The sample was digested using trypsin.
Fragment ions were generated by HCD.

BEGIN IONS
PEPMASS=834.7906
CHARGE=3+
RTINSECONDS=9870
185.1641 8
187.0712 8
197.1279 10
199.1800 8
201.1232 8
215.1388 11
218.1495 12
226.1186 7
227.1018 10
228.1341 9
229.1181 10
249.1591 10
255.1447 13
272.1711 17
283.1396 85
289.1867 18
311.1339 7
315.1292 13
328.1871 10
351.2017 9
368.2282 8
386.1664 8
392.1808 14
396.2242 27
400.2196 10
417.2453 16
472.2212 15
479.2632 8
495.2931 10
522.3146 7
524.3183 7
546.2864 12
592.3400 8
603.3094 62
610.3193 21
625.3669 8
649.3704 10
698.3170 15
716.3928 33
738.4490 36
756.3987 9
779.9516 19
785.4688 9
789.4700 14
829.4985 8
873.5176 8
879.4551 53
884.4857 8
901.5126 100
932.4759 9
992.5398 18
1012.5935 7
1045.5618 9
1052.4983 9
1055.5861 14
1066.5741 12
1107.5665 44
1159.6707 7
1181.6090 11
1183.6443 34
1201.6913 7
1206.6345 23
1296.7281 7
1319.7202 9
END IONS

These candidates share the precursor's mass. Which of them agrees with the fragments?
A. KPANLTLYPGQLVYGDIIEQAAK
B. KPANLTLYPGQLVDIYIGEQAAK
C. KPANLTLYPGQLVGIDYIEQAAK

Answer: B, KPANLTLYPGQLVDIYIGEQAAK. The b and y ions that match come to 14 for A, 18 for B and 14 for C.

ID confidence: 99%
Fragment ions: 218.15: y2, 289.19: y3, 417.25: y4, 546.29: y5, 603.31: y6, 716.39: y7, 879.46: y8, 992.54: y9, 1107.57: y10, 1206.63: y11, 1319.72: y12, 524.32: b5, 625.37: b6, 738.45: b7, 901.51: b8, 1055.59: b10, 1183.64: b11, 1296.73: b12, 201.12: y2-NH3, 400.22: y4-NH3, 884.49: b8-NH3, 873.52: a8, 187.07: internal-GE, 197.13: internal-LT-H2O, 215.14: internal-LT, 228.13: internal-NL, 229.12: internal-DI, 283.14: internal-PAN, 315.13: internal-GEQ, 328.19: internal-LVD, 386.17: internal-GEQA, 392.18: internal-DIY, 396.22: internal-PANL, 495.29: internal-PGQLV, 610.32: internal-PGQLVD
Probable co-eluting peptide: M[Oxidation]PAGVPEFQIFPSMSDYNKDNYGPIHIPR, charge 4, m/z 834.90; its peaks: 272.17: y2, 472.22: b5, 522.31: y4, 698.32: b7, 789.47: y7, 1066.57: y9, 1181.61: y10